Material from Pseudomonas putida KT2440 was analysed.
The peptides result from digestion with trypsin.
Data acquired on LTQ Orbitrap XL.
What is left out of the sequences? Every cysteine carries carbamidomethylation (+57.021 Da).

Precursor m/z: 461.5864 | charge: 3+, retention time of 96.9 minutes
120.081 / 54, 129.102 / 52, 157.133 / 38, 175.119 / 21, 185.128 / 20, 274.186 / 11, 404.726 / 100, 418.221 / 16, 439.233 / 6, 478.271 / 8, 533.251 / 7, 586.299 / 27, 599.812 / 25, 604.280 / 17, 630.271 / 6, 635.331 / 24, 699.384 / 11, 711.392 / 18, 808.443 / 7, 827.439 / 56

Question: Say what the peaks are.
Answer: imm. F at 120.081 | a2 at 157.133 | y1 at 175.119 | b2 at 185.128 | y3 at 439.233 | y8(2+) at 478.271 | y4 at 586.299 | y11(2+) at 599.812 | y12(2+) at 635.331 | y5 at 699.384 | y7 at 827.439

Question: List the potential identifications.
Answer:
1) LAAGDKGAIFYTR [0.99]

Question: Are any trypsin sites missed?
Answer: The number of missed sites is 1: after K6.

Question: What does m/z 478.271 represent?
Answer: The signal at m/z 478.271 corresponds to y8(2+), namely the last 8 residues (KGAIFYTR), charge 2+.

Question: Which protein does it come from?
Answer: DUF2333 family protein (PP_0564, Q88QD0), residues 196 to 208.